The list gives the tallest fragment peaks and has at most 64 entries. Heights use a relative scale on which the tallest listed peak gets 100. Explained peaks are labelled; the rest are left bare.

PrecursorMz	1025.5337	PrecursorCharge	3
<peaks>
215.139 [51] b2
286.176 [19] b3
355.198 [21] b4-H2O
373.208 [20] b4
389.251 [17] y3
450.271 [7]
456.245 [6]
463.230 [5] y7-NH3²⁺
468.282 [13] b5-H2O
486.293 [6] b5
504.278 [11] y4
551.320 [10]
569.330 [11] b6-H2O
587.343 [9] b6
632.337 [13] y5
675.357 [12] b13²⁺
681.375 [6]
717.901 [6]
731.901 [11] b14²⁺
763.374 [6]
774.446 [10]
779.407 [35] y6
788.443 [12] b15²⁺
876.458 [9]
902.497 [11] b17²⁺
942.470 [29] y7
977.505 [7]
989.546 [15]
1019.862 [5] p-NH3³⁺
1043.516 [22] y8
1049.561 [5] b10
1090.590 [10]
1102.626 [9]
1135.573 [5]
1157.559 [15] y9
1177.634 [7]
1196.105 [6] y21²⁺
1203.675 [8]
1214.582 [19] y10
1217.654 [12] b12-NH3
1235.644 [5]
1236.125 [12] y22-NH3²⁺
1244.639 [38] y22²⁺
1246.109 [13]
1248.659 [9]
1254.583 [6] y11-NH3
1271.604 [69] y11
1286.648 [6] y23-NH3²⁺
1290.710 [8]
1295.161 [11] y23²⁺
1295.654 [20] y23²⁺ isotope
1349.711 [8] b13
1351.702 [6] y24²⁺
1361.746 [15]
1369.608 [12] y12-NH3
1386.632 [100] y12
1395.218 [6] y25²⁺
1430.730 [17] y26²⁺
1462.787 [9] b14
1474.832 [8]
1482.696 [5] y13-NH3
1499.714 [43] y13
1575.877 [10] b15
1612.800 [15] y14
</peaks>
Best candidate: TIASLTPHLDKGDILIDGGNTYFQDTIR
Probability correct: 0.99
Mods: none; Calculated mass: 3073.5720 Da; Matched intensity: 81%; Backbone bonds with an ion: 20 of 27; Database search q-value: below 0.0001; Organism: Photorhabdus laumondii; Residues whose order the peaks leave open: T1-I2, H8-D10, K11-D13, T26-R28

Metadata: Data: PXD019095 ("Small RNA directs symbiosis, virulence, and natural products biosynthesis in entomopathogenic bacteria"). Organism(s): Photorhabdus laumondii. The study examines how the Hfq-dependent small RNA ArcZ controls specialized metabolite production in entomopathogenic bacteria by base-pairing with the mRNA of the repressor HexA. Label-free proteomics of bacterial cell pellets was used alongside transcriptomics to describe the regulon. Digestion protease: trypsin. The instrument was Q Exactive.